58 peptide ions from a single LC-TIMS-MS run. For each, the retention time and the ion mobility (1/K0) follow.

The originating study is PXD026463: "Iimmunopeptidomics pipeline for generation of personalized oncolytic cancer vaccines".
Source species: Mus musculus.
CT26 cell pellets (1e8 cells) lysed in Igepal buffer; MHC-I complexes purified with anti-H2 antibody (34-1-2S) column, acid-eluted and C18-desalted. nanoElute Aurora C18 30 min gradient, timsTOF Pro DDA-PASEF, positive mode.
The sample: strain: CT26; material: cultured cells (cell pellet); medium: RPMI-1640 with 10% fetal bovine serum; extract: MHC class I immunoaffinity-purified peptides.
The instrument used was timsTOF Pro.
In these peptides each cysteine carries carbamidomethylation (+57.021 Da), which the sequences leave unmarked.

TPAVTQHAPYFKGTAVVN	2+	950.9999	16.3	1.196
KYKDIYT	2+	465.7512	7.0	0.835
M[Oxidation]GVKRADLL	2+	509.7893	11.4	0.874
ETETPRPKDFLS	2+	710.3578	15.5	1.004
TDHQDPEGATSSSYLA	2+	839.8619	15.1	1.061
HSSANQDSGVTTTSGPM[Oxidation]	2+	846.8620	9.7	1.068
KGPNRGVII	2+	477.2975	10.6	0.830
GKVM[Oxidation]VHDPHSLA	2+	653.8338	13.3	0.977
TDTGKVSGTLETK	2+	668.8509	10.0	0.990
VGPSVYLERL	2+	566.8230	21.9	0.910
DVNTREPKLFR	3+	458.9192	12.8	0.825
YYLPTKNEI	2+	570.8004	17.8	0.897
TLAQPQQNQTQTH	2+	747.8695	9.7	1.011
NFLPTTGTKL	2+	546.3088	19.8	0.868
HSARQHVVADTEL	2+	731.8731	10.1	1.030
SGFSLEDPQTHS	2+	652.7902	16.9	0.944
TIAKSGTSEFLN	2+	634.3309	15.1	0.955
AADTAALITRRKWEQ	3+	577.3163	14.3	0.877
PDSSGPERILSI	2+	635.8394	21.7	0.959
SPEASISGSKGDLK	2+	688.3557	10.6	1.047
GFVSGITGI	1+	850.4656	25.4	1.115
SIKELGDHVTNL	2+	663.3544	16.5	0.979
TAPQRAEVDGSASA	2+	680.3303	9.9	0.964
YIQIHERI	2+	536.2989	15.3	0.914
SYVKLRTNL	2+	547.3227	13.8	0.939
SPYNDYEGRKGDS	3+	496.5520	9.5	0.803
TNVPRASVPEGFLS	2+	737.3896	20.7	1.012
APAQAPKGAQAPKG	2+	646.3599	9.2	1.005
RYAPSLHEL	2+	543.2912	13.8	0.911
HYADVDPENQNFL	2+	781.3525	20.5	1.042
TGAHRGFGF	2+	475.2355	11.5	0.824
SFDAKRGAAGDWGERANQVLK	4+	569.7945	15.1	0.869
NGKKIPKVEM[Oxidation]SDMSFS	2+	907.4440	13.1	1.153
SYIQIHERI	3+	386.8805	15.4	0.769
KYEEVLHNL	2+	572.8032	15.7	0.917
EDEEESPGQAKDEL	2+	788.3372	13.7	1.051
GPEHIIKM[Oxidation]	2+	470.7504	12.6	0.825
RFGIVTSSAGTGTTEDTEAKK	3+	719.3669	12.1	1.024
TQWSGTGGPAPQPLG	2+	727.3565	19.8	0.991
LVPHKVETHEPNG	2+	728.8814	10.6	1.029
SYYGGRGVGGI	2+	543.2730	14.7	0.893
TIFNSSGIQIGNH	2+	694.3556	20.4	0.980
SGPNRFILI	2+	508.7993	23.1	0.849
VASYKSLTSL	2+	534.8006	11.9	0.914
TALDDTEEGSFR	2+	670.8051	15.8	0.972
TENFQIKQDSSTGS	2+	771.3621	13.0	1.038
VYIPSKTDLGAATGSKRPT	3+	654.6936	14.0	0.981
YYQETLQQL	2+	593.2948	21.1	0.927
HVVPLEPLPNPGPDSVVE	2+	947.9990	23.6	1.159
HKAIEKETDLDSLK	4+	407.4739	10.7	0.790
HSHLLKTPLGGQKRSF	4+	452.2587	11.0	0.834
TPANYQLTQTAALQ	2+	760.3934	20.0	1.028
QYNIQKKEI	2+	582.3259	10.6	0.922
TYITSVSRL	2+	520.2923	17.5	0.882
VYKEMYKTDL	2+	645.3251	13.7	0.985
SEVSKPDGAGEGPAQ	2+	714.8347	10.1	0.964
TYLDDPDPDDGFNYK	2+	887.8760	20.4	1.104
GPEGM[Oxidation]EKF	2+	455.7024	12.4	0.786